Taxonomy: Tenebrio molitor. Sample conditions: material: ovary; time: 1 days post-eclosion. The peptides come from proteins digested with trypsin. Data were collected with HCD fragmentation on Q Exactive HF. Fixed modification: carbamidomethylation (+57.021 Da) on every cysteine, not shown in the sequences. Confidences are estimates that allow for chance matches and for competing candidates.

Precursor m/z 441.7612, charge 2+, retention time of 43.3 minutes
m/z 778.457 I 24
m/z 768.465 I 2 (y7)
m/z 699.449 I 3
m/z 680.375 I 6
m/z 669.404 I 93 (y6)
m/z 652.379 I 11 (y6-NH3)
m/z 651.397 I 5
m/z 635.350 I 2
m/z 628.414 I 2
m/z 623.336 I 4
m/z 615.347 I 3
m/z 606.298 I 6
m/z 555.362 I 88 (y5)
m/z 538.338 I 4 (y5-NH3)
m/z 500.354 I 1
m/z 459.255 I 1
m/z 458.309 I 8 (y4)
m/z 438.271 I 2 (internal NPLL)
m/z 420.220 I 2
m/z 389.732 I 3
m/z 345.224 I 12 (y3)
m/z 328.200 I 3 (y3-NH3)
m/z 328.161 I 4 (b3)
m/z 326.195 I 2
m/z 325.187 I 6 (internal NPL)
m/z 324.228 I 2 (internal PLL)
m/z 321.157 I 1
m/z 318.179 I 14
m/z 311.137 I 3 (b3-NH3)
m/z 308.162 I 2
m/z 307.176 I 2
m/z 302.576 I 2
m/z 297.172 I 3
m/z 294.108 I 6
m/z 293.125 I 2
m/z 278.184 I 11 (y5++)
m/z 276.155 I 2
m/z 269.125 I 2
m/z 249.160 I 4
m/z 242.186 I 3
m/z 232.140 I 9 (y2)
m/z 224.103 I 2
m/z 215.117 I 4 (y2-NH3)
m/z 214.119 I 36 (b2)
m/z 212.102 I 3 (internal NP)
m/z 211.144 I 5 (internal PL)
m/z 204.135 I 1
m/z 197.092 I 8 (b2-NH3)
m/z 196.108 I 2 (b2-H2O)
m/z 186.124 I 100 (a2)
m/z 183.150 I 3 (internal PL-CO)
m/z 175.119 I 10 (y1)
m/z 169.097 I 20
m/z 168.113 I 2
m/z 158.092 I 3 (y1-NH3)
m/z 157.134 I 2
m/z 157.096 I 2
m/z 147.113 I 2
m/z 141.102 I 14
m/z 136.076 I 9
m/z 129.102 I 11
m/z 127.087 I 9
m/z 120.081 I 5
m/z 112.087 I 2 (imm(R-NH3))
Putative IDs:
1) NVNPLLGR (confidence 0.99)
Molecular formula: C38H67N13O11 | Theoretical neutral mass: 881.5083 Da | Precursor mass error: -0.5 ppm | Backbone bonds with an ion: 7 of 7 | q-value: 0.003 | Protein's organism: Tenebrio molitor | Neutral mass: 881.508 Da | Specificity: one end was not made by the enzyme | Residues whose order the peaks leave open: none